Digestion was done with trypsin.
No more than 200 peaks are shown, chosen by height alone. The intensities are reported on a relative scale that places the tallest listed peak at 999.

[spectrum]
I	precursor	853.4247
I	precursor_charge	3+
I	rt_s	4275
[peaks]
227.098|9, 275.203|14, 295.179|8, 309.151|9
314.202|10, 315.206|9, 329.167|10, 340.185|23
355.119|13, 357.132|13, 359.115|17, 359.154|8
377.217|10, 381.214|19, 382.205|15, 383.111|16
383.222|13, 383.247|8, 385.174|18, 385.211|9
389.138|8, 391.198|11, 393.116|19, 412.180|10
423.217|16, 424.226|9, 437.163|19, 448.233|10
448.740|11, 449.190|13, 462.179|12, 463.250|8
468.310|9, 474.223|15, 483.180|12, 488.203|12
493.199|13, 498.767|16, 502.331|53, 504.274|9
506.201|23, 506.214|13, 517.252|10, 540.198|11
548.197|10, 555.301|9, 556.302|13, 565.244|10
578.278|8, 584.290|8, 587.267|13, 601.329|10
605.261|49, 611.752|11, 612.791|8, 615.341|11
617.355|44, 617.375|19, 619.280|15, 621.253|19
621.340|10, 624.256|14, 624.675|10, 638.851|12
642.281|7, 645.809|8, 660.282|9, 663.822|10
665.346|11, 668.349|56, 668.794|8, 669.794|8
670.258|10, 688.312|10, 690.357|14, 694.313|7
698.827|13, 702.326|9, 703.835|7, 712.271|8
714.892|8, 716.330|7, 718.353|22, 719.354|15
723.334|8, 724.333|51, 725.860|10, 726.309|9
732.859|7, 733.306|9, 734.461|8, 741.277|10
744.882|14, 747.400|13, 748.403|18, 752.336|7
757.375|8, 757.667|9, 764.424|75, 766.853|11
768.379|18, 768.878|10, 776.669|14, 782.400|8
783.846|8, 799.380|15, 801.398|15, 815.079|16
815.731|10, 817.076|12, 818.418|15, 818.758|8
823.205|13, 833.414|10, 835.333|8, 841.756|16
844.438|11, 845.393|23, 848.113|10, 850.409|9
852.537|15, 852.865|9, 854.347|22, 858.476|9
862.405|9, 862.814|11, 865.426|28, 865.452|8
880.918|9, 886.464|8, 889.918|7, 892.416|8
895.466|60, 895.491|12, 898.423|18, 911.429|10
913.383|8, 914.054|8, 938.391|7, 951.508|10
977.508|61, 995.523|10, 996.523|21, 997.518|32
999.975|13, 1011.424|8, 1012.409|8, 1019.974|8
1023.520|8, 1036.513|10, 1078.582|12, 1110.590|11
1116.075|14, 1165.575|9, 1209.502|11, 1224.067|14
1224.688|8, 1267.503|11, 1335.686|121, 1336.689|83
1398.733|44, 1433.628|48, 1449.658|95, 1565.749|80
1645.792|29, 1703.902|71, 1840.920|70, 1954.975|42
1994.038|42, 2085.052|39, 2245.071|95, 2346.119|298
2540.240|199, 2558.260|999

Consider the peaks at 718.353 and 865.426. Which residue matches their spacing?
The step is 147.073; phenylalanine (F) has residue mass 147.068 and matches it.

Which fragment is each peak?
y2 (275.203), y4 (502.331), y5 (617.355), y6 (764.424), y7 (895.466), y7^2+ (448.233), y8 (996.523), y8^2+ (498.767), y9^2+ (555.301), y11 (1335.686), y11^2+ (668.349), y12^2+ (725.860), y13 (1565.749), y15 (1840.920), y16^2+ (977.508), y17 (2085.052), y18 (2245.071), y19 (2346.119), y20^3+ (815.731), b3 (314.202), b6 (718.353), b7 (865.426), b12 (1449.658), y6-NH3 (747.400), b5-H2O (587.267), b12-H2O^2+ (716.330), b14-H2O (1645.792), b17-H2O^2+ (1019.974), precursor (2558.260), int. PEI (340.185), int. KDD (359.154), int. FKD (391.198), b6 13C (719.354), y11 13C (1336.689)

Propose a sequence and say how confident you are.
1. IVTC[+57.0215]MIFKDDPEITMFDLNKK [very strong, 99%]